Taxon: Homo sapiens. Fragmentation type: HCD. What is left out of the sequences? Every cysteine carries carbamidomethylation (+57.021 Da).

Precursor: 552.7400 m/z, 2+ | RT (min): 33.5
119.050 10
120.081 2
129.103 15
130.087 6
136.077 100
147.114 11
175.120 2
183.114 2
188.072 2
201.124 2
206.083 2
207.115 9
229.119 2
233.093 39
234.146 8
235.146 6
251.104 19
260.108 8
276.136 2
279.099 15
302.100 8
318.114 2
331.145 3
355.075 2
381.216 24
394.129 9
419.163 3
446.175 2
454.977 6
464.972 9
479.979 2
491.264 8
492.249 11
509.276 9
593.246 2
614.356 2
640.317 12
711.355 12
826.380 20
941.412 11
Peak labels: 147.114 y(1)+ | 234.146 y(2)+ | 381.216 y(3)+ | 509.276 y(4)+ | 640.317 y(5)+ | 711.355 y(6)+ | 826.380 y(7)+ | 941.412 y(8)+ | 279.099 b(2)+ | 394.129 b(3)+ | 129.103 y(1)-H2O+ | 130.087 y(1)-NH3+ | 491.264 y(4)-H2O+ | 492.249 y(4)-NH3+ | 251.104 a(2)+ | 260.108 int(MQ) | 276.136 int(QF) | 302.100 int(DDA) | 318.114 int(DAM) | 331.145 int(AMQ) | 446.175 int(DAMQ) | 120.081 immonium F | 136.077 immonium Y
First choice: YDDAMQFSK
Estimated probability: 99%
Mods: none; Chemical formula: C48H69N11O17S; Matched intensity: 75%; From protein: Zinc finger protein 281 (ZNF281, Q9Y2X9); Position in protein: 531-539; Organism: Homo sapiens; Measured neutral mass: 1103.465 Da; Stretches of unproven order: none